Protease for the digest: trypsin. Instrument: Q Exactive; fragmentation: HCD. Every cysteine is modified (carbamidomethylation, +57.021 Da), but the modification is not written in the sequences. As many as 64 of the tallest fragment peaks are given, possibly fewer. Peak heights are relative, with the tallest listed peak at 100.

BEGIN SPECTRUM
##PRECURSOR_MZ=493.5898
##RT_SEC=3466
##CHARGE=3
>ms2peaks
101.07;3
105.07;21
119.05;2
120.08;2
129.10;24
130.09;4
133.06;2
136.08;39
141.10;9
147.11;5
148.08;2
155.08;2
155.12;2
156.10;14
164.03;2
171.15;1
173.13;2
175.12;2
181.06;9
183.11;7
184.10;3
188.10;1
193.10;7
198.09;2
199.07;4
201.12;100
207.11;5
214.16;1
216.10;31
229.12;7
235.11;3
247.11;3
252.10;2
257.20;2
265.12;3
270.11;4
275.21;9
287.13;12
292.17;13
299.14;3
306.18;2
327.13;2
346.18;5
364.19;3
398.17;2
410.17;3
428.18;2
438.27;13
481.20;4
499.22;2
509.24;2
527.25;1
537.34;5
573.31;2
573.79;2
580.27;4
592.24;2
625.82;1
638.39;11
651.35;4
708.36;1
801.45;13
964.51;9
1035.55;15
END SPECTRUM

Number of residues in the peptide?
Number of residues: 12.

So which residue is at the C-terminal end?
Lysine (K)

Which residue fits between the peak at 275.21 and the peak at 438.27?
Spacing 163.06 -> tyrosine (Y), residue mass 163.06.

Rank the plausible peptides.
DISQAYYTVYKK [secure]

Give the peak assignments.
101.07 Q immonium
129.10 y1-H2O
130.09 y1-NH3
136.08 Y immonium
147.11 y1
188.10 internal-SQ-CO
198.09 internal-SQ-H2O
201.12 a2
207.11 internal-AY-CO
216.10 internal-SQ
229.12 b2
235.11 internal-AY
247.11 internal-YT-H2O
257.20 y2-H2O
265.12 internal-YT
275.21 y2
287.13 internal-SQA
292.17 internal-YK
299.14 internal-YY-CO
327.13 internal-YY
346.18 internal-YTV-H2O
364.19 internal-YTV
398.17 internal-AYY
438.27 y3
499.22 internal-AYYT
527.25 internal-YYTV
537.34 y4
573.31 y9-H2O++
573.79 y9-NH3++
625.82 y10++
638.39 y5
801.45 y6
964.51 y7
1035.55 y8

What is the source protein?
Annexin A3 (ANXA3, P12429, Homo sapiens), residues 127 to 138.

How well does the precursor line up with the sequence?
The calculated value is m/z 493.5890, and the resulting error is +1.5 ppm.